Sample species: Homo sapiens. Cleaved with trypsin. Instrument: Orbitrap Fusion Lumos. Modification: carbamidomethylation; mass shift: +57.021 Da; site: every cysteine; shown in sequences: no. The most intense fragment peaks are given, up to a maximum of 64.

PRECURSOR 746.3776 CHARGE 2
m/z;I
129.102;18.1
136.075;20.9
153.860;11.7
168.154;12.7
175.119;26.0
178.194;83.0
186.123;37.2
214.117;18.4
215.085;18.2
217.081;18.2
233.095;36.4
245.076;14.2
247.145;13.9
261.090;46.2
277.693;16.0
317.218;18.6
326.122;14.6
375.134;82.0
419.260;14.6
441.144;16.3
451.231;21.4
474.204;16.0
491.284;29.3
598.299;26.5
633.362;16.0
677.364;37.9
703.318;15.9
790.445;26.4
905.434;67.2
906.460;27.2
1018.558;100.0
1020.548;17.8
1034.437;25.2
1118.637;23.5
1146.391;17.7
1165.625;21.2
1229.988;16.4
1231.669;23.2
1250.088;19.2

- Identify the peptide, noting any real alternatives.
  MENVLDLWSSGLK
P(correct): 0.99
Could also be: none

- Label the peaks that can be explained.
  129.10 -> y1-H2O | 233.10 -> a2 | 261.09 -> b2 | 317.22 -> y3 | 375.13 -> b3 | 474.20 -> b4 | 491.28 -> y5 | 677.36 -> y6 | 790.45 -> y7 | 1018.56 -> y9 | 1231.67 -> y11

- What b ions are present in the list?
  b2, b3 and b4.